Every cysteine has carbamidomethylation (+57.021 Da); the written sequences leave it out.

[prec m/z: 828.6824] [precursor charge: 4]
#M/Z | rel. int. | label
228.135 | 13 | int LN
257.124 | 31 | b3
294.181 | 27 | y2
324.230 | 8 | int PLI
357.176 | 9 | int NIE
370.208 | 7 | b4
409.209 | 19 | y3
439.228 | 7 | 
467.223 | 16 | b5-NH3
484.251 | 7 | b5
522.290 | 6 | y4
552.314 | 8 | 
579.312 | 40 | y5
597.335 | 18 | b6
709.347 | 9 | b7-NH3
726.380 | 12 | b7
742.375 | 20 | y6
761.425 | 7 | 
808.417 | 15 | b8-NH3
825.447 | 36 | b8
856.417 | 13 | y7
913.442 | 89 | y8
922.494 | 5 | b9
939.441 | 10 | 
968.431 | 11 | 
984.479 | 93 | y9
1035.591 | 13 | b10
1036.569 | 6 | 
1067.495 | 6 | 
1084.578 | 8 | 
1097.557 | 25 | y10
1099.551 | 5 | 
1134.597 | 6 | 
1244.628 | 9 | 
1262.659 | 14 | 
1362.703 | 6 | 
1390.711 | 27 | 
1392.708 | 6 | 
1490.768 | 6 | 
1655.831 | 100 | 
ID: AGQLNIEVPLIVSNHPEFQQLAGNYGIDFK
Probability: 99%
Theoretical neutral mass: 3310.6986 Da
Explained intensity: 69%
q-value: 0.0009
Neutral mass: 3310.700 Da
Stretches of unproven order: A1-Q3, I11-Q20, F29-K30

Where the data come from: organism=Verticillium dahliae JR2. Recorded for this sample: strain: JR2; material: mycelium; medium: simulated xylem medium; time: 2 days; extract: GFP pull-down eluate. Peptides were generated by digestion with trypsin. Instrument of acquisition: Q Exactive HF. Where isotope peaks gave a fragment's charge, it was converted to its singly charged m/z.